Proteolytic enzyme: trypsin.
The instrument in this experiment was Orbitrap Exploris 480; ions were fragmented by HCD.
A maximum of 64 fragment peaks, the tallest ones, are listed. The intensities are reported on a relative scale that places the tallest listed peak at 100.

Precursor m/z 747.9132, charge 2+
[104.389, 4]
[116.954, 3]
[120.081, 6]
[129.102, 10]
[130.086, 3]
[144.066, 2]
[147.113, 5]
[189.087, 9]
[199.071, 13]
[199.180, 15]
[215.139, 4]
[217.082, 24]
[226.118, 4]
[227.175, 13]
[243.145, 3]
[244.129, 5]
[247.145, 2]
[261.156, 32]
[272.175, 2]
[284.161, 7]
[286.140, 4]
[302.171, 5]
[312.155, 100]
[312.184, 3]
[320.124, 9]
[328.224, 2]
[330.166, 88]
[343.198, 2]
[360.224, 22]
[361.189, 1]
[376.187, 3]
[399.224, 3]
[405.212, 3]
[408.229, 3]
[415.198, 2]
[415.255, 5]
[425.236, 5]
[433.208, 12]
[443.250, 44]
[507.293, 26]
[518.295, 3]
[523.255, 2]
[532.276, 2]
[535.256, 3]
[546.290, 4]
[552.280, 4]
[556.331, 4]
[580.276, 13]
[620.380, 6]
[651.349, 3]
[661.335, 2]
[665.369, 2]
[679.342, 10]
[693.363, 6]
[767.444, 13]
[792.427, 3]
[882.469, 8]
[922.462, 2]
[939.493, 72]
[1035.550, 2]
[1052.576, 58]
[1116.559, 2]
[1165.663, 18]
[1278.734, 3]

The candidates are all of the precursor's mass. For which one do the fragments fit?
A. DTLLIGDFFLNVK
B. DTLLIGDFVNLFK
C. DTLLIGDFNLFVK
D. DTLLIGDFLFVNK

DTLLIGDFLFVNK, labeled D.

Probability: 99%
Matched peaks: 120.081 -> imm. F, 129.102 -> y1-H2O, 130.086 -> y1-NH3, 147.113 -> y1, 189.087 -> a2, 199.071 -> b2-H2O, 199.180 -> internal LL-CO, 215.139 -> internal TL, 217.082 -> b2, 227.175 -> internal LL, 243.145 -> y2-H2O, 244.129 -> y2-NH3, 247.145 -> internal FV, 261.156 -> y2, 286.140 -> internal IGD, 302.171 -> a3, 312.155 -> b3-H2O, 320.124 -> internal GDF, 328.224 -> internal TLL, 330.166 -> b3, 343.198 -> y3-NH3, 360.224 -> y3, 361.189 -> internal FVN, 376.187 -> internal DFL, 399.224 -> internal LIGD, 408.229 -> internal FLF, 415.255 -> a4, 425.236 -> b4-H2O, 433.208 -> internal IGDF, 443.250 -> b4, 507.293 -> y4, 523.255 -> internal DFLF, 556.331 -> b5, 620.380 -> y5, 767.444 -> y6, 882.469 -> y7, 922.462 -> y8-NH3, 939.493 -> y8, 1035.550 -> y9-NH3, 1052.576 -> y9, 1165.663 -> y10, 1278.734 -> y11